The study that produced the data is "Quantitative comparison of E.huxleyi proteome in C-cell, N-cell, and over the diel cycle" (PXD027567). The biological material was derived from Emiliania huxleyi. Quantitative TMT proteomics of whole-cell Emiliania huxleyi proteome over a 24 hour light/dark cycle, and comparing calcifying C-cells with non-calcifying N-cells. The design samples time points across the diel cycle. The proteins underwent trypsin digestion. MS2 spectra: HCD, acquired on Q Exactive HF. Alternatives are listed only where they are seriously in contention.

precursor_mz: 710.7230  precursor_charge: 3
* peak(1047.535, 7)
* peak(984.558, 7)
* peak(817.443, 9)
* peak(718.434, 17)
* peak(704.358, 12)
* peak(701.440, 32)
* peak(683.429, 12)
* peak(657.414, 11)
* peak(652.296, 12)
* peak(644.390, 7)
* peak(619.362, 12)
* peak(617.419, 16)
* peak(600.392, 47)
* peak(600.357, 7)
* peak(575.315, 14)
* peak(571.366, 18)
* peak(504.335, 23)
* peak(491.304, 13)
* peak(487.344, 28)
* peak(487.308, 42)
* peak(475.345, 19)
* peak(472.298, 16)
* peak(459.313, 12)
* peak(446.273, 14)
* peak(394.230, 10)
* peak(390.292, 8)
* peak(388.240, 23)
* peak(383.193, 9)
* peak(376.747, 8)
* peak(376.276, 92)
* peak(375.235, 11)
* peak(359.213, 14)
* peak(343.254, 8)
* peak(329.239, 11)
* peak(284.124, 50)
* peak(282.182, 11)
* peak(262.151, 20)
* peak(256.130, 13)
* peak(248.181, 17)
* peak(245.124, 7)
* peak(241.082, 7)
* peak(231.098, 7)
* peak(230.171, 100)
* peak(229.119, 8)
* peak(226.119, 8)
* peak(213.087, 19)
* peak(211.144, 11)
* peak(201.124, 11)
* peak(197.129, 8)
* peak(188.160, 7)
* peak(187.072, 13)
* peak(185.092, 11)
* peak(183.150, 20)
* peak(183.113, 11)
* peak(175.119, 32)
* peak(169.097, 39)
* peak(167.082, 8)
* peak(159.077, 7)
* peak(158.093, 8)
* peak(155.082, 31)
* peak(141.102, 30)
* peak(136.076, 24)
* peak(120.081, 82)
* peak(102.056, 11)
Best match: [+229.1629]-GTVLTPGEVTELEEAISR
ID confidence: 0.99
Modifications: a TMT 6/10/11-plex tag on the N-terminus
Formula: C89[13C]4H157N22[15N]O33
Calculated monoisotopic mass: 2129.1419 Da
Mass error: +2.5 ppm
Matched intensity: 40%
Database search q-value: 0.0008
Measured neutral mass: 2129.147 Da
Peaks accounted for: Imm-E = 102.056, y1-NH3+ = 158.093, y1+ = 175.119, cleaved tag = 230.171, y2-NH3+ = 245.124, int TPG = 256.130, y2+ = 262.151, int PGE = 284.124, y3+ = 375.235, int PGEV = 383.193, b2+ = 388.240, y4+ = 446.273, a3+ = 459.313, b3+ = 487.308, y5+ = 575.315, b4+ = 600.392, b5-H2O+ = 683.429, b5+ = 701.440, y6+ = 704.358, y7+ = 817.443, b8+ = 984.558, y9+ = 1047.535